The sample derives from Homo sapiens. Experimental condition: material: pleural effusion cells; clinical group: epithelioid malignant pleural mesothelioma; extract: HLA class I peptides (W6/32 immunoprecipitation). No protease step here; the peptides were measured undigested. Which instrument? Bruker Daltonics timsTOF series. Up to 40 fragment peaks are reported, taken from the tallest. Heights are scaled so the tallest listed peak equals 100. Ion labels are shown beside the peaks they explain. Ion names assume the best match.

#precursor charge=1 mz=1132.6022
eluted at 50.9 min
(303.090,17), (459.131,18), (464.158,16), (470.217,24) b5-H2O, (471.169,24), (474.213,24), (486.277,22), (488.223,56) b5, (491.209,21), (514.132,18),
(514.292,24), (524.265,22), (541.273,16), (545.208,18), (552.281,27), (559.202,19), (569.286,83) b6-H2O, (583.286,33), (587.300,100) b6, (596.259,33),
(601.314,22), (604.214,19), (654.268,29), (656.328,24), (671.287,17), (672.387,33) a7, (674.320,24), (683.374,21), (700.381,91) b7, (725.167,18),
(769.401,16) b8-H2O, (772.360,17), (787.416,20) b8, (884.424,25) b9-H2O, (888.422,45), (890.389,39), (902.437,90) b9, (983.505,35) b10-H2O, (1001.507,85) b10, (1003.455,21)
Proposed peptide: GETSIVISDVL (99%)
PTMs: none
Bond coverage: 6 of 10
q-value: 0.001
Measured neutral mass: 1131.595 Da
Residues the ladder does not order: G1-I5